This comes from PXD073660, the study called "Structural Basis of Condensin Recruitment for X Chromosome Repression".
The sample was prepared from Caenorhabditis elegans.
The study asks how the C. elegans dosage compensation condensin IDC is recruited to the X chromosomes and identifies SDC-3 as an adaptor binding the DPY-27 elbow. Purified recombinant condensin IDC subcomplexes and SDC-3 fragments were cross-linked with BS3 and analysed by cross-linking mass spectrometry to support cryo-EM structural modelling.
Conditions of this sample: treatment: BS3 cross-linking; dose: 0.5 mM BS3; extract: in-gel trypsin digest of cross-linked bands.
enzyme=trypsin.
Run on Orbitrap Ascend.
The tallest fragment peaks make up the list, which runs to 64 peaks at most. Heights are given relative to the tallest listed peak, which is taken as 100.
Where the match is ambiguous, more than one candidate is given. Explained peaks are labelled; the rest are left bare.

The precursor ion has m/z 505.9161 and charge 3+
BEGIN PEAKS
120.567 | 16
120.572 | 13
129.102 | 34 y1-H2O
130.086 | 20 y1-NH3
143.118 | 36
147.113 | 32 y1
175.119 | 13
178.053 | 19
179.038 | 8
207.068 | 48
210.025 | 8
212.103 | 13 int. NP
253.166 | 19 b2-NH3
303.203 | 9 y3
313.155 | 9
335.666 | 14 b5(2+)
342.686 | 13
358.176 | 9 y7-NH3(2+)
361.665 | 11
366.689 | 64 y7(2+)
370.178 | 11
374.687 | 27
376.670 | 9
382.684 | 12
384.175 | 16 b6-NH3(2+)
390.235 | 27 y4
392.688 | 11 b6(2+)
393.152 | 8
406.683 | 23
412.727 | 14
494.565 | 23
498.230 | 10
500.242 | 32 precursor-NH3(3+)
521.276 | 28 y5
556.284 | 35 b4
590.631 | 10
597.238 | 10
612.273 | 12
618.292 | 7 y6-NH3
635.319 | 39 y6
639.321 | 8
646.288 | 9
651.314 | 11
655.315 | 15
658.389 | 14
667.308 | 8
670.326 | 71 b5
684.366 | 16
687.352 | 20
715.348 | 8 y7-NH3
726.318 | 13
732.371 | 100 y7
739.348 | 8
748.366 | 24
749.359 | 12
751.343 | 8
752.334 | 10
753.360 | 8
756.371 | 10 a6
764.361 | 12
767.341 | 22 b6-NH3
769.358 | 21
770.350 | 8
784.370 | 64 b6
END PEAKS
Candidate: IRND(+57.02)NNPNMSGVK (confidence 0.50); or (+57.02)-IRNDNNPNMSGVK (confidence 0.15); or other (confidence 0.35)
The peaks do not settle the modification site.
Precursor neutral mass: 1514.726 Da